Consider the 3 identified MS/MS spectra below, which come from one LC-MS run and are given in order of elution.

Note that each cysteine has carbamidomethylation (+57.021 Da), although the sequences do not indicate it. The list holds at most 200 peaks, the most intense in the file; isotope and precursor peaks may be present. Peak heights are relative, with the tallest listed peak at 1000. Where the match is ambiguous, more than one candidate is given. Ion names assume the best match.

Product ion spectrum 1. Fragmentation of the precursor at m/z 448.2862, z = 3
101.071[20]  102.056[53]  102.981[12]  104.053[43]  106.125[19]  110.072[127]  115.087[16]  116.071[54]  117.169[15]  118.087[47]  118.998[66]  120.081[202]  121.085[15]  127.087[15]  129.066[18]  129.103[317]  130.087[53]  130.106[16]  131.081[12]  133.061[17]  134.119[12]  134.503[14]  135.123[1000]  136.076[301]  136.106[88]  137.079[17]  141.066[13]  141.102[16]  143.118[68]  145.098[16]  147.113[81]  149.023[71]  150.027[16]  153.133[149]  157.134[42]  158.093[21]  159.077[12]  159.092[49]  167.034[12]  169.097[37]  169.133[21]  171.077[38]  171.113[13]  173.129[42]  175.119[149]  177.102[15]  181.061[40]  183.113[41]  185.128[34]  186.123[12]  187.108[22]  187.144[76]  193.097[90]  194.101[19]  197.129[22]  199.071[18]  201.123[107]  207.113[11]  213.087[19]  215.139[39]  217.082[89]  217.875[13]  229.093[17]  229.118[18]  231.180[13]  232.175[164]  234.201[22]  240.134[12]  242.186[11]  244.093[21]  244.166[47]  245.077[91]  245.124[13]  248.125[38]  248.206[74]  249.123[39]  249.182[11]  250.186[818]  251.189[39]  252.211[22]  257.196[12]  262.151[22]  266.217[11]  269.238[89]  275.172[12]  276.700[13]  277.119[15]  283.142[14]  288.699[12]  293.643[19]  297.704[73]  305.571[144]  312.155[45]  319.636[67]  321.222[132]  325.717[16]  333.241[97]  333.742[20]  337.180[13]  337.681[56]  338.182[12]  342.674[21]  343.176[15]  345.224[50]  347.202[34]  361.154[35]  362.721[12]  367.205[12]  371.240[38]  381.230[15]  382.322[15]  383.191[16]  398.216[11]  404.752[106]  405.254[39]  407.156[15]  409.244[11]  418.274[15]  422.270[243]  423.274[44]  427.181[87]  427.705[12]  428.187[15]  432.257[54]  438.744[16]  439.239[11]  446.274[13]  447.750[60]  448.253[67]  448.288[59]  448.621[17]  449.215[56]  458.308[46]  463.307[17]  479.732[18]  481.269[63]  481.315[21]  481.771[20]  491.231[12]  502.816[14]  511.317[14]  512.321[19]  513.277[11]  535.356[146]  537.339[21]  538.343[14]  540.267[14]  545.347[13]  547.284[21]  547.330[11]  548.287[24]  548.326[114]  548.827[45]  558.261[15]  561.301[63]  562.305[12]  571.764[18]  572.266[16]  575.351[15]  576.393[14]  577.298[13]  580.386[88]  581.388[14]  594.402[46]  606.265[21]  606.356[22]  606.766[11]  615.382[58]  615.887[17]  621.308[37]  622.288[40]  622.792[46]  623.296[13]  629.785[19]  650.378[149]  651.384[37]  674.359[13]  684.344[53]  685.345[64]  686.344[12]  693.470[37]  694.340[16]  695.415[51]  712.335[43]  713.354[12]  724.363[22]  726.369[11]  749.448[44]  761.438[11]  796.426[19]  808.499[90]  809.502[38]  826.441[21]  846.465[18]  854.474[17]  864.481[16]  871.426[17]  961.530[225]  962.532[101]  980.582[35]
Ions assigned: 153.133 -> y1, 250.186 -> y2, 321.222 -> y3, 422.270 -> y4, 535.356 -> y5, 650.378 -> y6, 749.448 -> y7, 864.481 -> y8, 961.530 -> y9, 481.269 -> y9 2+, 548.326 -> y10 2+, 615.382 -> y11 2+, 248.206 -> b2, 382.322 -> b3, 594.402 -> b5, 297.704 -> b5 2+, 693.470 -> b6, 808.499 -> b7, 404.752 -> b7 2+, 135.123 -> y1-H2O, 136.106 -> y1-NH3, 232.175 -> y2-H2O, 846.465 -> y8-H2O, 231.180 -> b2-NH3, 576.393 -> b5-H2O, 288.699 -> b5-H2O 2+, 502.816 -> b9-H2O 2+, 448.288 -> precursor 3+, 312.155 -> int PDV, 347.202 -> int K(+6)PD, 427.181 -> int PDVD, 446.274 -> int K(+6)PDV, 481.315 -> int K(+6)K(+6)PD, 540.267 -> int PDVDI, 251.189 -> y2 isotope, 405.254 -> b7 2+ isotope, 423.274 -> y4 isotope, 428.187 -> int PDVD isotope, 448.621 -> precursor 3+ isotope, 481.771 -> y9 2+ isotope, 548.827 -> y10 2+ isotope, 615.887 -> y11 2+ isotope, 651.384 -> y6 isotope, 809.502 -> b7 isotope, 962.532 -> y9 isotope
Proposed peptide: LK(+6)K(+6)PDVDITAPK(+6)
Assignment confidence: very strong
Mods: a heavy SILAC label on K2, a heavy SILAC label on K3 and a heavy SILAC label on K12
Formula: C42[13C]18H105N15O18
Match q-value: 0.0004
Protein's organism: Mus musculus

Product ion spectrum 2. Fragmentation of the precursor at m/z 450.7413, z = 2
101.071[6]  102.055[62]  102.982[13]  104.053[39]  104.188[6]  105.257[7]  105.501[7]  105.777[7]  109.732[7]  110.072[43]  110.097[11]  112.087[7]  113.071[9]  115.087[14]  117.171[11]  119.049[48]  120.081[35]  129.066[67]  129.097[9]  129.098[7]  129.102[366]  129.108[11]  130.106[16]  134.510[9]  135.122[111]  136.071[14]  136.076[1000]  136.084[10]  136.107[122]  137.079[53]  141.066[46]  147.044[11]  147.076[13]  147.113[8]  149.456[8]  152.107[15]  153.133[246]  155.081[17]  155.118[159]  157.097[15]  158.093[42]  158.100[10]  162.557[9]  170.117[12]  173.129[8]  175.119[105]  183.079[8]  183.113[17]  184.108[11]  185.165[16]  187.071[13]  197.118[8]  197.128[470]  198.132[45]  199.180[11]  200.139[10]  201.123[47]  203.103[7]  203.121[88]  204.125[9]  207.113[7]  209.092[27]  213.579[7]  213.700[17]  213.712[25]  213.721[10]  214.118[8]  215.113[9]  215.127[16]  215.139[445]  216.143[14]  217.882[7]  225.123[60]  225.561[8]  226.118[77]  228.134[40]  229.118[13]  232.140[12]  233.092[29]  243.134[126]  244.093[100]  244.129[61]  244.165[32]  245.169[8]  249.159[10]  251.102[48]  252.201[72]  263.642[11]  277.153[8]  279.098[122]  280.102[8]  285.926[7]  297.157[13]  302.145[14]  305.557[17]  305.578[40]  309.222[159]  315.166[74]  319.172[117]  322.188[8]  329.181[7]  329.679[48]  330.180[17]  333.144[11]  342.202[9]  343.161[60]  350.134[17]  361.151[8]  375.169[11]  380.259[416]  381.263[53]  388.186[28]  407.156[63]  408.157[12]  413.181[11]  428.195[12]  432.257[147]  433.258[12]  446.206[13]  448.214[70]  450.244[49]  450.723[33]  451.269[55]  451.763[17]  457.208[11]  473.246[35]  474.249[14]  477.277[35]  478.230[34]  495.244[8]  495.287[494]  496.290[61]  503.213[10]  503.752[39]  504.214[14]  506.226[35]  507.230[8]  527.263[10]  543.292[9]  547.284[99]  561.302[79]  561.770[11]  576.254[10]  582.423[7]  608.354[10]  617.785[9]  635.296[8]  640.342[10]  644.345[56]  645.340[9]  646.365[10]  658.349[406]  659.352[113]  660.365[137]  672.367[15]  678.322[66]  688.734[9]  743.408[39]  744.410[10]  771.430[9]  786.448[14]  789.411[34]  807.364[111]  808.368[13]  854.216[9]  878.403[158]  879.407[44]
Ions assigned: 153.133 -> y1, 252.201 -> y2, 309.222 -> y3, 380.259 -> y4, 495.287 -> y5, 658.349 -> y6, 329.679 -> y6 2+, 771.430 -> y7, 243.134 -> b2, 135.122 -> y1-H2O, 136.107 -> y1-NH3, 477.277 -> y5-H2O, 640.342 -> y6-H2O, 225.123 -> b2-H2O, 388.186 -> b3-H2O, 503.213 -> b4-H2O, 102.055 -> a1, 215.139 -> a2, 101.071 -> int AG-CO, 129.066 -> int AG, 129.102 -> int GV-CO, 157.097 -> int GV, 187.071 -> int DA, 228.134 -> int AGV, 244.093 -> int DAG, 249.159 -> int LY-CO, 251.102 -> int YD-CO, 277.153 -> int LY, 279.098 -> int YD, 343.161 -> int DAGV, 350.134 -> int YDA, 407.156 -> int YDAG, 136.076 -> Y immonium, 130.106 -> int GV-CO isotope, 137.079 -> Y immonium isotope, 216.143 -> a2 isotope, 280.102 -> int YD isotope, 330.180 -> y6 2+ isotope, 381.263 -> y4 isotope, 408.157 -> int YDAG isotope, 496.290 -> y5 isotope, 659.352 -> y6 isotope
Proposed peptide: ELYDAGVK(+6)
Assignment confidence: very strong
Mods: a heavy SILAC label on K8
Formula: C34[13C]6H63N9O14
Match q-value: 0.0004
Protein's organism: Mus musculus

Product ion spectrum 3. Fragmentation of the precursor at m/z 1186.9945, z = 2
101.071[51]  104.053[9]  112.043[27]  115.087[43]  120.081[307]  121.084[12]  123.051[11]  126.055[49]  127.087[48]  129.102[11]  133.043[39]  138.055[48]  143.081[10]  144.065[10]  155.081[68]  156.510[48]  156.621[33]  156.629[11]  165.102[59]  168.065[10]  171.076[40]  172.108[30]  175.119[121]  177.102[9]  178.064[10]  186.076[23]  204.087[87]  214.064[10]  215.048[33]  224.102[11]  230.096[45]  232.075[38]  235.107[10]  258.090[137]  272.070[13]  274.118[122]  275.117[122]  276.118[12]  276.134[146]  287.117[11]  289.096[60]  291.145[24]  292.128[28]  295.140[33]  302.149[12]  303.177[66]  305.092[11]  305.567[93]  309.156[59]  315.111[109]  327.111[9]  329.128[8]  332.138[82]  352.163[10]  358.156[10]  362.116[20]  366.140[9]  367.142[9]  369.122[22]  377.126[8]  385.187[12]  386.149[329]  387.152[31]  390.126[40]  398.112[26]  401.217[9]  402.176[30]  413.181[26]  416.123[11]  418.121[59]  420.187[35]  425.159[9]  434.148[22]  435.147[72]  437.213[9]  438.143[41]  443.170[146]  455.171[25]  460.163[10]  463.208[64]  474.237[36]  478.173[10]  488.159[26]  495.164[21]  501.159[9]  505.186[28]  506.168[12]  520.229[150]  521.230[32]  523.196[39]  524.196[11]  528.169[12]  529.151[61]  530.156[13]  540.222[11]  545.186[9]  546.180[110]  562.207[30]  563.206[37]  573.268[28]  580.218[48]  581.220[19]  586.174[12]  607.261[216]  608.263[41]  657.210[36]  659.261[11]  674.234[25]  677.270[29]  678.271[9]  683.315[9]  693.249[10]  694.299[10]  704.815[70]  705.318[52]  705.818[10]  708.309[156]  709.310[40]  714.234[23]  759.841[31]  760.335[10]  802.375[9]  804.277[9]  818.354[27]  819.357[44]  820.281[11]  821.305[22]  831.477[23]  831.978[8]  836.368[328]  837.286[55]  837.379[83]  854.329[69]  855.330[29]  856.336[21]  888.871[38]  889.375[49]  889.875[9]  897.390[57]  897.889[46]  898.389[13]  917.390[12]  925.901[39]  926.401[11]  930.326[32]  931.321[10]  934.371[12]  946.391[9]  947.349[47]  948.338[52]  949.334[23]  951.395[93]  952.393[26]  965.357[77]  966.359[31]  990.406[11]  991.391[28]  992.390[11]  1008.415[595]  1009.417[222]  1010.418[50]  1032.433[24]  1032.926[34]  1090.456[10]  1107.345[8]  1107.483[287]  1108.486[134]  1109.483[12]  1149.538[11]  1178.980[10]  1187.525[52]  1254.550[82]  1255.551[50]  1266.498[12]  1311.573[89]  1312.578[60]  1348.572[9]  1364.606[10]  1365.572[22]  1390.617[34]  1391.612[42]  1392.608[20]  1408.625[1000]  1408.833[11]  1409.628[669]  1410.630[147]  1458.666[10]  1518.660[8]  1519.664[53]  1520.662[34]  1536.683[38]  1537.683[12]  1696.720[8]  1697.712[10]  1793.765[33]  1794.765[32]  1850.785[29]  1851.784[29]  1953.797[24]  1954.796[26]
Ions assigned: 175.119 -> y1, 303.177 -> y2, 463.208 -> y3, 520.229 -> y4, 607.261 -> y5, 708.309 -> y6, 836.368 -> y7, 951.395 -> y8, 1008.415 -> y9, 1107.483 -> y10, 1254.550 -> y11, 1311.573 -> y12, 1408.625 -> y13, 704.815 -> y13 2+, 1536.683 -> y14, 1696.720 -> y15, 1793.765 -> y16, 897.390 -> y16 2+, 1850.785 -> y17, 925.901 -> y17 2+, 235.107 -> b2, 523.196 -> b4, 580.218 -> b5, 677.270 -> b6, 965.357 -> b8, 1266.498 -> b11, 1365.572 -> b12, 818.354 -> y7-H2O, 934.371 -> y8-NH3, 990.406 -> y9-H2O, 991.391 -> y9-NH3, 1090.456 -> y10-NH3, 1390.617 -> y13-H2O, 1518.660 -> y14-H2O, 1519.664 -> y14-NH3, 759.841 -> y14-H2O 2+, 888.871 -> y16-NH3 2+, 917.390 -> y17-NH3 2+, 505.186 -> b4-H2O, 506.168 -> b4-NH3, 562.207 -> b5-H2O, 659.261 -> b6-H2O, 820.281 -> b7-NH3, 947.349 -> b8-H2O, 948.338 -> b8-NH3, 127.087 -> int GP-CO, 155.081 -> int GP, 230.096 -> int PC-CO, 258.090 -> int PC, 276.134 -> int FQ, 289.096 -> int QC, 302.149 -> int PGF, 305.092 -> int SGC, 315.111 -> int CGP, 386.149 -> int PCQ, 401.217 -> int PGFV, 443.170 -> int QCGP, 540.222 -> int PCQPG, 573.268 -> int PGFVGD, 101.071 -> Q immonium, 120.081 -> F immonium, 133.043 -> C(cam) immonium, 121.084 -> F immonium isotope, 387.152 -> int PCQ isotope, 521.230 -> y4 isotope, 524.196 -> b4 isotope, 581.220 -> b5 isotope, 608.263 -> y5 isotope, 678.271 -> b6 isotope, 705.318 -> y13 2+ isotope, 705.818 -> y13 2+ 2nd isotope, 709.310 -> y6 isotope, 837.379 -> y7 isotope, 889.375 -> y16-NH3 2+ isotope, 889.875 -> y16-NH3 2+ 2nd isotope, 897.889 -> y16 2+ isotope, 898.389 -> y16 2+ 2nd isotope, 926.401 -> y17 2+ isotope, 949.334 -> b8-NH3 isotope, 952.393 -> y8 isotope, 966.359 -> b8 isotope, 992.390 -> y9-NH3 isotope, 1009.417 -> y9 isotope, 1010.418 -> y9 2nd isotope, 1108.486 -> y10 isotope, 1109.483 -> y10 2nd isotope, 1255.551 -> y11 isotope, 1312.578 -> y12 isotope, 1391.612 -> y13-H2O isotope, 1392.608 -> y13-H2O 2nd isotope, 1409.628 -> y13 isotope, 1410.630 -> y13 2nd isotope, 1520.662 -> y14-NH3 isotope, 1537.683 -> y14 isotope, 1697.712 -> y15 isotope, 1794.765 -> y16 isotope, 1851.784 -> y17 isotope
Proposed peptide: SFQCGPCQPGFVGDQTSGCQR
Assignment confidence: very strong
Mods: only the fixed ones
Formula: C96H145N31O34S3
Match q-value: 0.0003

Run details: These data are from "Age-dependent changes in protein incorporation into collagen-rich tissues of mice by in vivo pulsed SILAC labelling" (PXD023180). Sampled organism(s): Mus musculus. The sample: treatment: pulsed SILAC heavy lysine diet. Proteins were subjected to digestion with trypsin. The method of fragmentation was HCD.